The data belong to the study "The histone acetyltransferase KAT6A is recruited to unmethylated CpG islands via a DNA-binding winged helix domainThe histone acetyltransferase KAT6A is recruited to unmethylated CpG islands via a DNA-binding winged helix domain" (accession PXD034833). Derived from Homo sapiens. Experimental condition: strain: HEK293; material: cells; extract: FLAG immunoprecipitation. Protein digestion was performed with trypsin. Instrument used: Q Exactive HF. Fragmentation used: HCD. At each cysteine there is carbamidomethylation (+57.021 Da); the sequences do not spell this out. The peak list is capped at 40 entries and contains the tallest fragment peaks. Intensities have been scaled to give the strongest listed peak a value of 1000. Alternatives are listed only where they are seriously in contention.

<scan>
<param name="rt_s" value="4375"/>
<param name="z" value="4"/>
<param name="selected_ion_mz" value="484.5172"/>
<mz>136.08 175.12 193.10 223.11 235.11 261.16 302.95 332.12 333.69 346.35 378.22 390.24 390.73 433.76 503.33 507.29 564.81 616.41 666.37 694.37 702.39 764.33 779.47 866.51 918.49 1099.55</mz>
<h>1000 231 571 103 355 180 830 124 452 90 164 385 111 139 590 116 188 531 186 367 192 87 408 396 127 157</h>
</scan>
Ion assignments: 175.12 (y1), 390.24 (y3), 503.33 (y4), 616.41 (y5), 779.47 (y6), 866.51 (y7), 433.76 (y7(2+)), 507.29 (y8(2+)), 564.81 (y9(2+)), 694.37 (b6), 193.10 (a2), 666.37 (a6), 235.11 (internal-FS), 261.16 (internal-FL), 136.08 (imm. Y)
Proposed peptides: {"GYGRFLIDFSYLLSKR": "99%"}
Chemical formula: C92H139N23O23
Monoisotopic mass: 1934.0414 Da
Intensity explained: 70%
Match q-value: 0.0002
Species: Homo sapiens
Observed mass: 1934.040 Da
Residues whose order the peaks leave open: G1-L6, S14-K15